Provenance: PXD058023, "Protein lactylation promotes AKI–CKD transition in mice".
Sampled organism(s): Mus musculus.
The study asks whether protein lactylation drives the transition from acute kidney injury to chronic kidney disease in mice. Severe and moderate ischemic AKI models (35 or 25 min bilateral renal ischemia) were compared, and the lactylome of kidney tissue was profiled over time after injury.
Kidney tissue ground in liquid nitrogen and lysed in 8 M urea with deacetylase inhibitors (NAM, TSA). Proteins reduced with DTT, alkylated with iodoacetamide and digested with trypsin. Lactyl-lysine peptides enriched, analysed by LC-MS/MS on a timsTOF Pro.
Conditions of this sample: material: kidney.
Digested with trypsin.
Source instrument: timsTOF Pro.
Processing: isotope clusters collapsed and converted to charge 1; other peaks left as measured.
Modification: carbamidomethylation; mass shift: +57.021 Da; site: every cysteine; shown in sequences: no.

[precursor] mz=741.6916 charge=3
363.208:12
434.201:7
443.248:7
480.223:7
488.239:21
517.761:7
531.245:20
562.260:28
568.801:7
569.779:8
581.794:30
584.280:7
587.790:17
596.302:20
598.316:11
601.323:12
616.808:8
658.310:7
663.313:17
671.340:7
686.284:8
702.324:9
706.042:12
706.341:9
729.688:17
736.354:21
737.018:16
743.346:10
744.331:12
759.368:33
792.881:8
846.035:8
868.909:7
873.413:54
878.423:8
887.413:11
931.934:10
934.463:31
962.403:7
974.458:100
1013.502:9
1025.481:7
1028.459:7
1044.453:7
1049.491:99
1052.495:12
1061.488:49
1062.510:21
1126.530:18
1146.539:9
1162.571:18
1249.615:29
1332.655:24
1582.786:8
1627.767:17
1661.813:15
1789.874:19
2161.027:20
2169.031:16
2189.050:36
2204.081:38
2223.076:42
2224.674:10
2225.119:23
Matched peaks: 596.302 is y5+ | 759.368 is y6+ +Y | 873.413 is y7+ +N | 974.458 is y8+ +T | 1061.488 is y9+ +S | 531.245 is y9++ | 587.790 is y10++ +I | 1661.813 is y14+ | 1789.874 is y15+ +Q | 434.201 is b4+ | 562.260 is b5+ +Q | 663.313 is b6+ +T | 934.463 is b8+ +GK[hydroxyisobutyryl] | 1049.491 is b9+ +D | 1162.571 is b10+ +I | 581.794 is b10++ | 1249.615 is b11+ +S | 1627.767 is b14+ +TNY | 1044.453 is y9-NH3+ | 702.324 is b7-H2O+ | 1332.655 is b12-H2O+ | 887.413 is b15-NH3++ | 443.248 is internal K[hydroxyisobutyryl]DI | 488.239 is internal TGK[hydroxyisobutyryl]D
Potential peptides:
1. AQAYQTGK[hydroxyisobutyryl]DISTNYYASQK, probable
Calculated mass: 2222.0491 Da | Precursor mass error: +1.7 ppm | Matched intensity: 57% | Cleavages seen: 10 of 18 | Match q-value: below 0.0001 | Protein match: Endoplasmin (Hsp90b1, P08113) | Location: 664-682 | Taxon: Mus musculus | Precursor neutral mass: 2222.053 Da | Order taken from the database: A1-Y4, G7-K8, Y15-K19